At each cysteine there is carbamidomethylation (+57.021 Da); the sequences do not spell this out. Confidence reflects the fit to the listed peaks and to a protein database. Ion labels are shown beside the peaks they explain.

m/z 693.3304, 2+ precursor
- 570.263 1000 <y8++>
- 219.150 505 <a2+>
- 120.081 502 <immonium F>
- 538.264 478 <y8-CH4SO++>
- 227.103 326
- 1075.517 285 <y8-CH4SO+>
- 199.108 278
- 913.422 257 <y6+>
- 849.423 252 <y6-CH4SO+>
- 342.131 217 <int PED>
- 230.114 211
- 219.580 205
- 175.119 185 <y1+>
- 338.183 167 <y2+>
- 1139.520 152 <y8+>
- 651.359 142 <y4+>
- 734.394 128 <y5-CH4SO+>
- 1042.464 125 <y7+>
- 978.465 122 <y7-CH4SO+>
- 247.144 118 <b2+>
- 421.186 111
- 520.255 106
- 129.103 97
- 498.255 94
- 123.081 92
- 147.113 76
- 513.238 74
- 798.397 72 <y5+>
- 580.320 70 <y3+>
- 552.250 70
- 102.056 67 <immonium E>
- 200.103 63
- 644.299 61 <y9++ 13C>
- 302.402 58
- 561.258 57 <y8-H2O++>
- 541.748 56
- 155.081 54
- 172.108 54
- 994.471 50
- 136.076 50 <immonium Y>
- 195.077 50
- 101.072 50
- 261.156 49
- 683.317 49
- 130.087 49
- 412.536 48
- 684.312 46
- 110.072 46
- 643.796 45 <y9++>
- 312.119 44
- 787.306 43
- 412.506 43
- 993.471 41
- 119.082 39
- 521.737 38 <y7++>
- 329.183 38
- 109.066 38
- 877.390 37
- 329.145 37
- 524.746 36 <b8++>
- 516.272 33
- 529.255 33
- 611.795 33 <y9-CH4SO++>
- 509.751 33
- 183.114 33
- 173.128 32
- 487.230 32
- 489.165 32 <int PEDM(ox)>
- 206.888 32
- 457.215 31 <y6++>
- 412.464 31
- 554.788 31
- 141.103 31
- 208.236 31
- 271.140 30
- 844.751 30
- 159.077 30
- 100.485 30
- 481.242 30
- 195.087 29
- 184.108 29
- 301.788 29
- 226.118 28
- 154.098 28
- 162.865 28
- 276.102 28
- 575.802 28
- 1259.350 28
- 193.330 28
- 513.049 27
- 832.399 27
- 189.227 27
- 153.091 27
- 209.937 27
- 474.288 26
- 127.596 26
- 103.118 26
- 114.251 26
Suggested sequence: VFPEDM(ox)AK(gg)YR
Certainty: 0.99
Other possibilities: n/a
Modifications: oxidation on M6 and a diglycine remnant of ubiquitin on K8
Backbone bonds with an ion: 9 of 9
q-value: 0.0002
Measured neutral mass: 1384.646 Da
Order taken from the database: none

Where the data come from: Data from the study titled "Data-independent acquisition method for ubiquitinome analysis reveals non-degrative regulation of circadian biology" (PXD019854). Sampled organism(s): Homo sapiens. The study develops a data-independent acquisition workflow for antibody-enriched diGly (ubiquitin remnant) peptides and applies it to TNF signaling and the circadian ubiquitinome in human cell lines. Experimental condition: strain: U2OS; material: cells; treatment: MG132 (proteasome inhibitor); dose: 10 µM; time: 4 h; medium: DMEM with 10% fetal bovine serum; extract: diGly (K-ε-GG) antibody enrichment; fraction: pool P1. Cleavage enzyme: trypsin. For these measurements the instrument was Q Exactive and fragmentation was done by HCD.